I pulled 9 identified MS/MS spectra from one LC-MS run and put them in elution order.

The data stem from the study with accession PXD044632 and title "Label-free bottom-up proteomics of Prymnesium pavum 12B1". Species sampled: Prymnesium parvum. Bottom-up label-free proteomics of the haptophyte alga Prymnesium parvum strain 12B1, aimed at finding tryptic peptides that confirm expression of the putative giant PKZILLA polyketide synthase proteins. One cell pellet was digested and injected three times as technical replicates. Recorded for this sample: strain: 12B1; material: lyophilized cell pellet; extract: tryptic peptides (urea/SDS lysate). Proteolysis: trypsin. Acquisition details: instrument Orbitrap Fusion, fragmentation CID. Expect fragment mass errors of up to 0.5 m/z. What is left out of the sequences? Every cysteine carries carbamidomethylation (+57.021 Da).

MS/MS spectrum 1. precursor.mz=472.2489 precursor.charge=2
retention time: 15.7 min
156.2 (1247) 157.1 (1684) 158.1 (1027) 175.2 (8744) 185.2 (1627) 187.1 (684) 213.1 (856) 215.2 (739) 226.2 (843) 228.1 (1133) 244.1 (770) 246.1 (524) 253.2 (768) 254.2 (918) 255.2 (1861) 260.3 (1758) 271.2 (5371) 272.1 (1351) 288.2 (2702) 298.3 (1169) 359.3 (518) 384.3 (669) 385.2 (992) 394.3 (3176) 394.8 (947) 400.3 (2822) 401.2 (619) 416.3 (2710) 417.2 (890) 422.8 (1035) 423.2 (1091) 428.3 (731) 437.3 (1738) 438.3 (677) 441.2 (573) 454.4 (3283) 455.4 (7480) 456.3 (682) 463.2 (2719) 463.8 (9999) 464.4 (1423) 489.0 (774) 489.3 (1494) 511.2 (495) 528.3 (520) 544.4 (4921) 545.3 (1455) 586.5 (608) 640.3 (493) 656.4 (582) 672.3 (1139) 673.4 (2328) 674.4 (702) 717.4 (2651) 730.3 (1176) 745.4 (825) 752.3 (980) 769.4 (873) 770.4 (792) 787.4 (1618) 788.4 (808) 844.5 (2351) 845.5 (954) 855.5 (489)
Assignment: VGNEQQLR
Estimated confidence: 99%
Next best: none close
Precursor mass error: -5.3 ppm | Share of listed intensity explained: 48% | Protein match: Uncharacterized protein (AB1Y20_005558, A0AB34J546) | Position in protein: 70-77 | Measured neutral mass: 942.483 Da | Residues whose order the peaks leave open: none
Peak labels: {"b2": 157.1, "y1": 175.2, "b3-H2O": 253.2, "b3-NH3": 254.2, "b3": 271.2, "y2": 288.2, "y6++": 394.3, "b4": 400.3, "b4 13C": 401.2, "y3": 416.3, "y3 13C": 417.2, "y7++": 422.8, "parent-H2O++": 463.2, "b5-NH3": 511.2, "b5": 528.3, "y4": 544.4, "y4 13C": 545.3, "y5": 673.4, "y5 13C": 674.4, "b7-NH3": 752.3, "b7": 769.4, "y6": 787.4, "y6 13C": 788.4, "y7": 844.5, "y7 13C": 845.5}

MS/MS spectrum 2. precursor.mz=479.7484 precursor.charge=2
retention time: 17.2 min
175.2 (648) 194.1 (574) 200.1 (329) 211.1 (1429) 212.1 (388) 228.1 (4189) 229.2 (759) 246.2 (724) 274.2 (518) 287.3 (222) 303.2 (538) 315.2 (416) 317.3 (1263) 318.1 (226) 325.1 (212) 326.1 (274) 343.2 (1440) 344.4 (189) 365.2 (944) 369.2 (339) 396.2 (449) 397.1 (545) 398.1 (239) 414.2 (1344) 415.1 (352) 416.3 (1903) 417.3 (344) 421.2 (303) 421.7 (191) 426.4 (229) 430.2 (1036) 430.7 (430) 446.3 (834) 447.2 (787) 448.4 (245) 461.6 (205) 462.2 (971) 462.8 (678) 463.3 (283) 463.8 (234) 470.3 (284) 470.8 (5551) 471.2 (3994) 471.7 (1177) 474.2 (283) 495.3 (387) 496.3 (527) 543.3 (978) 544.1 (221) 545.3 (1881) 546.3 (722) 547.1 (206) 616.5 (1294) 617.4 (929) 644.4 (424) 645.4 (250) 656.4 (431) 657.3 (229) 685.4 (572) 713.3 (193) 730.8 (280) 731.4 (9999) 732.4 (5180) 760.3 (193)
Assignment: VQDAEVAAR
Estimated confidence: 99%
Next best: none close
Precursor mass error: -6.0 ppm | Share of listed intensity explained: 68% | Protein match: SHSP domain-containing protein (AB1Y20_009361, A0AB34K1U6) | Position in protein: 227-235 | Measured neutral mass: 957.482 Da | Residues whose order the peaks leave open: none
Peak labels: {"y1": 175.2, "a2": 200.1, "b2-NH3": 211.1, "b2": 228.1, "y2": 246.2, "a3": 315.2, "y3": 317.3, "b3-H2O": 325.1, "b3-NH3": 326.1, "b3": 343.2, "b4-H2O": 396.2, "b4-NH3": 397.1, "b4": 414.2, "b4 13C": 415.1, "y4": 416.3, "y4 13C": 417.3, "y8++": 430.2, "parent-H2O++": 470.8, "b5": 543.3, "b5 13C": 544.1, "y5": 545.3, "y5 13C": 546.3, "y6": 616.5, "a7": 685.4, "y7": 731.4, "y7 13C": 732.4}

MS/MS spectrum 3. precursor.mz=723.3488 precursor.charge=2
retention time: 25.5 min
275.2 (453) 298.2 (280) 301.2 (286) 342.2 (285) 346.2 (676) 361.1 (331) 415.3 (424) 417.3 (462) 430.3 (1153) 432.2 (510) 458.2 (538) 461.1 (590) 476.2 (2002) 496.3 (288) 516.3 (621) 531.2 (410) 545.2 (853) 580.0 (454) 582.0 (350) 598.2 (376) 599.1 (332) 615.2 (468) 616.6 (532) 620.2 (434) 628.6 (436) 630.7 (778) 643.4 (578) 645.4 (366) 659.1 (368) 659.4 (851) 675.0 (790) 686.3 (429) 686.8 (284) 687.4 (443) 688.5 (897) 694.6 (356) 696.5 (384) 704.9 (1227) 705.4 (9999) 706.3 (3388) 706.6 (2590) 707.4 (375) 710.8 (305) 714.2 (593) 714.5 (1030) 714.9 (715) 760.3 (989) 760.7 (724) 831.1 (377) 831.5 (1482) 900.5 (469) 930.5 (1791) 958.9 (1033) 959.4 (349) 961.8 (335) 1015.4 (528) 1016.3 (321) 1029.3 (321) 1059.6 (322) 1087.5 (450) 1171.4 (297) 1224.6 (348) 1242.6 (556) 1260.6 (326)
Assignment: NASNEVATNGAAAAGK
Estimated confidence: 99%
Next best: none close
Precursor mass error: -5.2 ppm | Share of listed intensity explained: 22% | Protein match: Membrane magnesium transporter (AB1Y20_019874, A0AB34JVE2) | Position in protein: 164-179 | Measured neutral mass: 1444.683 Da | Residues whose order the peaks leave open: N1-A2, S3-N4, G10-A11, A14-K16
Peak labels: {"y3": 275.2, "y4": 346.2, "y5": 417.3, "b5": 516.3, "y7": 545.2, "b6-NH3": 598.2, "b6": 615.2, "y8": 659.4, "b7": 686.3, "parent-H2O++": 714.5, "y9": 760.3, "y10": 831.5, "y11": 930.5, "y12": 1059.6, "b14-H2O": 1224.6, "y14": 1260.6}

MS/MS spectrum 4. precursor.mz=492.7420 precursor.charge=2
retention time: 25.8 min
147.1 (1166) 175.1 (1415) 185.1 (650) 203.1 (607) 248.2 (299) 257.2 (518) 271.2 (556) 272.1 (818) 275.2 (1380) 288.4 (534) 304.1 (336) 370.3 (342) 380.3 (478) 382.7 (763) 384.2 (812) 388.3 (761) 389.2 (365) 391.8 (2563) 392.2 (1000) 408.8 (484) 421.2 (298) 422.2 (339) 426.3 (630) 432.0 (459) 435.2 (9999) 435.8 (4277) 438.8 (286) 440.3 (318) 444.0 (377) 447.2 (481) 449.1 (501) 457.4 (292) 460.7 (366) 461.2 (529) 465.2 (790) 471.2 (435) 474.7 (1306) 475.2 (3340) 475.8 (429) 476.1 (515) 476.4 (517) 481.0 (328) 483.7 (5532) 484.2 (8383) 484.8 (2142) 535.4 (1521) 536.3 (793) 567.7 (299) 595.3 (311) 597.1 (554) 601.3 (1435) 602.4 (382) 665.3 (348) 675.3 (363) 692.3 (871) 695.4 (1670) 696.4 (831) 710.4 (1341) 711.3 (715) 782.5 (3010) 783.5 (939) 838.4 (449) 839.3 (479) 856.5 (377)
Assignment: DSSCFLKK
Estimated confidence: 99%
Next best: none close
Precursor mass error: -5.2 ppm | Share of listed intensity explained: 53% | Protein match: Ribosomal eL28/Mak16 domain-containing protein (AB1Y20_001962, A0AB34J9N1) | Position in protein: 15-22 | Measured neutral mass: 983.469 Da | Residues whose order the peaks leave open: none
Peak labels: {"y1": 147.1, "a2": 175.1, "b2-H2O": 185.1, "b2": 203.1, "y2-H2O": 257.2, "b3-H2O": 272.1, "y2": 275.2, "y3-H2O": 370.3, "y3": 388.3, "y6++": 391.8, "a4": 422.2, "y7++": 435.2, "parent-H2O++": 484.2, "y4": 535.4, "b6-H2O": 692.3, "y5": 695.4, "y5 13C": 696.4, "b6": 710.4, "b6 13C": 711.3, "y6": 782.5, "y6 13C": 783.5, "b7": 838.4}

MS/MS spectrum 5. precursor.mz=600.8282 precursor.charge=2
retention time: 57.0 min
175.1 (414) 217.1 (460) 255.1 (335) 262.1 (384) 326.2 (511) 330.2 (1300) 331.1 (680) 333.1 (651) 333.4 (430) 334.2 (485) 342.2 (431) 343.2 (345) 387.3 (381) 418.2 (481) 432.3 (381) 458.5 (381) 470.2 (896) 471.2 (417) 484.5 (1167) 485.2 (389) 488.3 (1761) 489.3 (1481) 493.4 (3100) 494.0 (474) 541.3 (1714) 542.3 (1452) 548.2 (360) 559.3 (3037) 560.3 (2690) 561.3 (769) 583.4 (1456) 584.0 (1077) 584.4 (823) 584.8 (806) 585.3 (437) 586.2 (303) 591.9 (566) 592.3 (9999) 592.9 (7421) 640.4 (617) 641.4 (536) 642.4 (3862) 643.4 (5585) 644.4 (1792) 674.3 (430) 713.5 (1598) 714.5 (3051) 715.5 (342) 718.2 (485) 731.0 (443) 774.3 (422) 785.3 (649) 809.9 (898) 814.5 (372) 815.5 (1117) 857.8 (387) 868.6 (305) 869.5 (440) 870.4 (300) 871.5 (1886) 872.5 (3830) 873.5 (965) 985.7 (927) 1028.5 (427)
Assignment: TDIGTAPLVASR
Estimated confidence: 99%
Next best: none close
Precursor mass error: -7.6 ppm | Share of listed intensity explained: 24% | Protein match: ATP-grasp domain-containing protein (AB1Y20_020128, A0AB34JWF2) | Position in protein: 428-439 | Measured neutral mass: 1199.642 Da | Residues whose order the peaks leave open: T1-D2, P7-L8
Peak labels: {"y1": 175.1, "b2": 217.1, "y2": 262.1, "b3": 330.2, "y3": 333.1, "b4": 387.3, "y4": 432.3, "b5-H2O": 470.2, "b5": 488.3, "b6-H2O": 541.3, "b6": 559.3, "parent-H2O++": 591.9, "y6": 642.4, "y7": 713.5, "y8": 814.5, "b9": 868.6, "y9": 871.5}

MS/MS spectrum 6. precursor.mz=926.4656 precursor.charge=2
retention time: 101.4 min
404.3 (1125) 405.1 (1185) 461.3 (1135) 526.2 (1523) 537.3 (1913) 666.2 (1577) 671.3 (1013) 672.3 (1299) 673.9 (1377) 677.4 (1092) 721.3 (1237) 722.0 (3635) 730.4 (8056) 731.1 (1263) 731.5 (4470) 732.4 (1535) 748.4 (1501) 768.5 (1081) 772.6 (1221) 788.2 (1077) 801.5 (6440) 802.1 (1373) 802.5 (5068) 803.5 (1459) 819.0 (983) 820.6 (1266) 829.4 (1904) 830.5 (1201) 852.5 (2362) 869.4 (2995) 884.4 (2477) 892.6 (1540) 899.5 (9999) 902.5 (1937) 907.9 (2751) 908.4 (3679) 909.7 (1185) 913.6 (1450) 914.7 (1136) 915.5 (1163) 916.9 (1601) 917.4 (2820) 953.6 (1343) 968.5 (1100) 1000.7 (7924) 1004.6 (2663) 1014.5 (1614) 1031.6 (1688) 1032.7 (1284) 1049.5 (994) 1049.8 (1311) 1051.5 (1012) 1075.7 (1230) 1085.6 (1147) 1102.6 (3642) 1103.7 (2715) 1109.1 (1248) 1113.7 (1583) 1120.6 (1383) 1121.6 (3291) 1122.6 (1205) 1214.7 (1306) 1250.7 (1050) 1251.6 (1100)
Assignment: YDMPMTLTPSQSIVLR
Estimated confidence: 90%
Next best: none close
Precursor mass error: -5.6 ppm | Share of listed intensity explained: 24% | Protein match: Assimilatory sulfite reductase (ferredoxin) (AB1Y20_008650, A0AB34IV53) | Position in protein: 477-492 | Measured neutral mass: 1850.917 Da | Residues whose order the peaks leave open: Y1-M3, P4-M5, P9-R16
Peak labels: {"b6-H2O": 721.3, "y13++": 722.0, "b7": 852.5, "y8": 899.5, "parent-H2O++": 917.4, "b8": 953.6, "y9": 1000.7, "y10": 1113.7, "y11": 1214.7}

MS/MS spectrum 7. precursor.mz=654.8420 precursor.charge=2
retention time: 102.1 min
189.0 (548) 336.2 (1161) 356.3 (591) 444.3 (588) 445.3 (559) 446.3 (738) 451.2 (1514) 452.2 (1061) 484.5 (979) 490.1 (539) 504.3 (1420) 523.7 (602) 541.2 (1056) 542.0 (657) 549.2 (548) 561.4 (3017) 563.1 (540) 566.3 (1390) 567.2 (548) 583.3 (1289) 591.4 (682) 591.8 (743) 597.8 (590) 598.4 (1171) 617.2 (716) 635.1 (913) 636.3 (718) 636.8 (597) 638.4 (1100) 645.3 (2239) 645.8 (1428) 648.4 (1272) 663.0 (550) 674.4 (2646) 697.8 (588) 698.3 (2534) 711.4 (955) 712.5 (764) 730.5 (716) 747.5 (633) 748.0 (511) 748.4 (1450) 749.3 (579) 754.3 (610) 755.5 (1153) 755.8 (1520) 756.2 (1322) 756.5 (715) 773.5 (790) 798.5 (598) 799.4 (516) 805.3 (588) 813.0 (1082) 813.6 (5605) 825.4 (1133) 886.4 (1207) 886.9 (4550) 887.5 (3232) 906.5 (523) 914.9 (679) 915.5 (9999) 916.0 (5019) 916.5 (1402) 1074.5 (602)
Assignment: SFDDAVIGPFIK
Estimated confidence: 90%
Next best: none close
Precursor mass error: -5.1 ppm | Share of listed intensity explained: 17% | Protein match: Uncharacterized protein (AB1Y20_015756, A0AB34JY09) | Position in protein: 29-40 | Measured neutral mass: 1307.669 Da | Residues whose order the peaks leave open: S1-F2, D3-A5, P9-K12
Peak labels: {"y4": 504.3, "y5": 561.4, "b6-H2O": 617.2, "b6": 635.1, "parent-H2O++": 645.8, "y6": 674.4, "b7-H2O": 730.5, "b7": 748.4, "b7 13C": 749.3, "y7": 773.5, "b8": 805.3, "y10": 1074.5}

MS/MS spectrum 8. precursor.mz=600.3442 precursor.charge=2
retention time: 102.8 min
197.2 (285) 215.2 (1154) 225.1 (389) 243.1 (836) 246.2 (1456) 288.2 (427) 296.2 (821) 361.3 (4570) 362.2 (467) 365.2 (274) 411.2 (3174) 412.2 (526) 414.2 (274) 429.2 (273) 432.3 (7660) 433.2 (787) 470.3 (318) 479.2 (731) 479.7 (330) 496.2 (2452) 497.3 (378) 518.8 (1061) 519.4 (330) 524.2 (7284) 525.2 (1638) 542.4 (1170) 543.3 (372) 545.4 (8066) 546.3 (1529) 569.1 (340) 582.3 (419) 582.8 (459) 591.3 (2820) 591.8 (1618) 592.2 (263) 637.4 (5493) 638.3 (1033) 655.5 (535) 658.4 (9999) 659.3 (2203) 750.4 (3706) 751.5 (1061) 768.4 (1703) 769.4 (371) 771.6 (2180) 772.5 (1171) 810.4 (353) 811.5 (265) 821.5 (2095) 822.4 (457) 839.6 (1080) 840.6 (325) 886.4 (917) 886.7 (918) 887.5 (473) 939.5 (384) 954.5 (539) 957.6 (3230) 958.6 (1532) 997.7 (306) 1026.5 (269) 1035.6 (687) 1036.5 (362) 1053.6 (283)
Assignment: EIADILLADVK
Estimated confidence: 99%
Next best: none close
Precursor mass error: -5.9 ppm | Share of listed intensity explained: 77% | Protein match: Uncharacterized protein (AB1Y20_002256, A0AB34J8F7) | Position in protein: 408-418 | Measured neutral mass: 1198.674 Da | Residues whose order the peaks leave open: E1-I2, V10-K11
Peak labels: {"a2": 215.2, "b2-H2O": 225.1, "b2": 243.1, "y2": 246.2, "b3-H2O": 296.2, "y3": 361.3, "y3 13C": 362.2, "b4-H2O": 411.2, "b4": 429.2, "y4": 432.3, "y4 13C": 433.2, "b5": 542.4, "b5 13C": 543.3, "y5": 545.4, "y5 13C": 546.3, "parent-H2O++": 591.3, "b6-H2O": 637.4, "b6-H2O 13C": 638.3, "b6": 655.5, "y6": 658.4, "y6 13C": 659.3, "b7-H2O": 750.4, "b7-H2O 13C": 751.5, "b7": 768.4, "b7 13C": 769.4, "y7": 771.6, "y7 13C": 772.5, "b8-H2O": 821.5, "b8-H2O 13C": 822.4, "b8": 839.6, "b8 13C": 840.6, "y8": 886.7, "b9": 954.5, "y9": 957.6, "y9 13C": 958.6, "b10-H2O": 1035.6, "b10-H2O 13C": 1036.5}

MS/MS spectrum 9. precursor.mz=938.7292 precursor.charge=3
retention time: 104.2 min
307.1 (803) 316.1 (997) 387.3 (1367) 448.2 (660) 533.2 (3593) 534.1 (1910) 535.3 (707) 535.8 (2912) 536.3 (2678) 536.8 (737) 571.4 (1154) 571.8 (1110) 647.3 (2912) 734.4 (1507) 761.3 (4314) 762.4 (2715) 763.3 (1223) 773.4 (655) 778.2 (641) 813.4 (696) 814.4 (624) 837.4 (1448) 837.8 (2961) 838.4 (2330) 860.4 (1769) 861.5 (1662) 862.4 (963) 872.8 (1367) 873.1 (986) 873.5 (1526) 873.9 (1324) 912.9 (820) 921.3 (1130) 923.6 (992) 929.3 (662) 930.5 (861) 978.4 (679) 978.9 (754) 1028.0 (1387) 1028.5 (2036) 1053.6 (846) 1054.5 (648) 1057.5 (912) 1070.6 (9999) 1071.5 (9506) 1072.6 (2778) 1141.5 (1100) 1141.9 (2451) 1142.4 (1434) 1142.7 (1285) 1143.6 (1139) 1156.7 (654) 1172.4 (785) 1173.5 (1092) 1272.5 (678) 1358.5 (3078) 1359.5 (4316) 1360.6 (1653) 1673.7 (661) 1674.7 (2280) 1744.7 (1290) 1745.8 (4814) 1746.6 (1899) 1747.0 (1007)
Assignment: IPDDWDADEDGEWEAPLVNNPECK
Estimated confidence: 90%
Next best: none close
Precursor mass error: -3.7 ppm | Share of listed intensity explained: 41% | Protein match: Calnexin (AB1Y20_007633, A0AB34IVY3) | Position in protein: 306-329 | Measured neutral mass: 2813.166 Da | Residues whose order the peaks leave open: I1-A7, D8-E9, G11-E12, W13-E14, P21-E22, C23-K24
Peak labels: {"y2": 307.1, "y4": 533.2, "y9++": 535.8, "y10++": 571.4, "y5": 647.3, "y6": 761.3, "y6 13C": 762.4, "b7": 813.4, "b14++": 837.8, "y7": 860.4, "b15++": 872.8, "b16++": 921.3, "b17++": 978.4, "y9-NH3": 1053.6, "y9-NH3 13C": 1054.5, "b9": 1057.5, "y9": 1070.6, "b20++": 1141.9, "b10": 1172.4, "b12": 1358.5, "b14": 1673.7, "b15": 1744.7}